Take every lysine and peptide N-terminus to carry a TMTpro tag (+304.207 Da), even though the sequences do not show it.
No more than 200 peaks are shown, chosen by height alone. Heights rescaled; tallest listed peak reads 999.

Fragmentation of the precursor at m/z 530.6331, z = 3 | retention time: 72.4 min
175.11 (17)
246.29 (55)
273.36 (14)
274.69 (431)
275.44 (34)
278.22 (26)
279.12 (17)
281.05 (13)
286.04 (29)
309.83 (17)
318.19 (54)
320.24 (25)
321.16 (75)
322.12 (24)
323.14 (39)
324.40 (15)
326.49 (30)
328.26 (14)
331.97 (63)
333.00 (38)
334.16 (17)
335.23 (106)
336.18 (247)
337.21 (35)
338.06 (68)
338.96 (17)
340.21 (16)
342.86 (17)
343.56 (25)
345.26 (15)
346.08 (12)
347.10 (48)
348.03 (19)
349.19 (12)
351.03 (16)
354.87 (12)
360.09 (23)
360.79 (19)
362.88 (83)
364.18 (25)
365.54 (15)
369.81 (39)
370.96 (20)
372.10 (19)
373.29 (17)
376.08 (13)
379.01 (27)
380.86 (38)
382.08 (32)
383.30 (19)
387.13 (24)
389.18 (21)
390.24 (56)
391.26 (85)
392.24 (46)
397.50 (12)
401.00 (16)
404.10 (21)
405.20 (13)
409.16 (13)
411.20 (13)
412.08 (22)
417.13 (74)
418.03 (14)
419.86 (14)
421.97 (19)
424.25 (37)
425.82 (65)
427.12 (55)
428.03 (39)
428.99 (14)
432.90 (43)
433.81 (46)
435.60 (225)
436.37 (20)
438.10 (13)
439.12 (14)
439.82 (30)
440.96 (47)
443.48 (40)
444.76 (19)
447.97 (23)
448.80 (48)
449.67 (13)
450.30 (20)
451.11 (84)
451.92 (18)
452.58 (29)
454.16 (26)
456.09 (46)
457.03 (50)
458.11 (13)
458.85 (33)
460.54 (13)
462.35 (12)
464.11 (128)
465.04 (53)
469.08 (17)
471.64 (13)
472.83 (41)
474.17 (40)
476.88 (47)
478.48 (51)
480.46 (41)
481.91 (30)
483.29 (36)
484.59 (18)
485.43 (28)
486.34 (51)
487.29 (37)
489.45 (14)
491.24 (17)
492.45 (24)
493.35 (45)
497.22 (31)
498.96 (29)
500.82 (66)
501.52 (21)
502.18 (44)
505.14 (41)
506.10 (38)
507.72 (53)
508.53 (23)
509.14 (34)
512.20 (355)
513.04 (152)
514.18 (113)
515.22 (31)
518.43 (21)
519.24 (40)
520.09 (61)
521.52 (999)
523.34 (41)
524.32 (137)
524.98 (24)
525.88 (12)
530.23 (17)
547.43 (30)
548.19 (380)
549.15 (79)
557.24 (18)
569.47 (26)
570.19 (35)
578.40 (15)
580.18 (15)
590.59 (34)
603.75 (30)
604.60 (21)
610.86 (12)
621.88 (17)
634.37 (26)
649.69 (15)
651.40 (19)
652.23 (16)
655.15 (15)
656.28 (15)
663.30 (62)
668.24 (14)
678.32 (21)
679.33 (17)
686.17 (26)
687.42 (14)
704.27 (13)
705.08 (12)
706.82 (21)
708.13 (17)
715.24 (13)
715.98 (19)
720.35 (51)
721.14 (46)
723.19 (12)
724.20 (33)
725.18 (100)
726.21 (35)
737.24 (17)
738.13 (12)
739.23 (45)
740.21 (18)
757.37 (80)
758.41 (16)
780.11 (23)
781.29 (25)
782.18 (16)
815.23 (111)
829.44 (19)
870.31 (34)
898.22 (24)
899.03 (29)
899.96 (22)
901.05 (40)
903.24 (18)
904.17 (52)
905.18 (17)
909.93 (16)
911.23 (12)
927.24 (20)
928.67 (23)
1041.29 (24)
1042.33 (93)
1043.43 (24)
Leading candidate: M[Oxidation]YAALGDPK
Estimated probability: 99%
Runners-up: nothing close
Mods: oxidation on M1
Molecular formula: C59[13C]14H118N12[15N]4O20S
Mass error: -0.3 ppm
Matched intensity: 29%
Bond coverage: 5 of 8
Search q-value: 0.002
Protein: DNA-dependent protein kinase catalytic subunit (PRKDC, P78527)
Precursor neutral mass: 1588.877 Da
Residues the ladder does not order: M1-A3, A4-L5
Fragment ions: y2^2 at 274.69; b5^2 at 435.60; y1 at 451.11; y1 13C at 451.92; b6^2 at 464.11; b7^2 at 521.52; y2 at 548.19; y2 13C at 549.15; y3 at 663.30; b3 at 686.17; y4 at 720.35; b5 at 870.31; b7 at 1042.33; b7 13C at 1043.43

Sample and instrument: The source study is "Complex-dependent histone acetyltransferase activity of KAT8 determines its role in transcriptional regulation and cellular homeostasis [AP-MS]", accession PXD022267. The sample was sourced from Homo sapiens. Experimental condition: strain: THP-1; material: cells, anti-FLAG immunoprecipitate; treatment: anti-FLAG pull-down; mixed bait: parental, FLAG-KANSL2, FLAG-KANSL3, FLAG-KAT8. Proteolysis: trypsin. Acquisition: CID on Orbitrap Fusion Lumos. Low-resolution MS/MS; allow 0.5 m/z on fragment masses.